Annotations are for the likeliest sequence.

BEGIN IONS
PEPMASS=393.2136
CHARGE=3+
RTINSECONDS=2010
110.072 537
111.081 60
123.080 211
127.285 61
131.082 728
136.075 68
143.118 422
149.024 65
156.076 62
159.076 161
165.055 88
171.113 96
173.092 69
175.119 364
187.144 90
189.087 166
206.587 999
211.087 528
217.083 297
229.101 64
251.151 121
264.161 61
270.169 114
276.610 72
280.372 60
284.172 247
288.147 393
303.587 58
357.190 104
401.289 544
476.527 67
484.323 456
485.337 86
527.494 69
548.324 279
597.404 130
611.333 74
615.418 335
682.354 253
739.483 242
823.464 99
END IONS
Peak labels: 131.08: a2, 159.08: b2, 175.12: y1, 401.29: y3, 484.32: y4-CH4SO, 548.32: y4, 739.48: y7-CH4SO
Candidate sequences:
* SASEAAIM(ox)ILR [probable]
Modifications: oxidation on M8
Formula: C49H88N14O17S
Monoisotopic mass: 1176.6173 Da
Precursor mass error: +1.5 ppm
Matched intensity: 31%
Bonds covered: 4 of 10
Observed mass: 1176.619 Da
Order not shown by the fragments: S1-A2, S3-I7

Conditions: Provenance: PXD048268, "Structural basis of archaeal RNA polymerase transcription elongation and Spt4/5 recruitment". Sample from Pyrococcus furiosus. The sample: strain: HisOnly; material: His-tag affinity eluate from cell lysate; genotype: plasmid expressing 6xHis-tag only; treatment: pulldown bait: His-tag only (control); time: 12 hours growth; medium: half-strength SME with yeast extract, peptone, pyruvate; setting: 95 °C, anaerobic. The digesting enzyme was trypsin. Spectra from Q Exactive HF.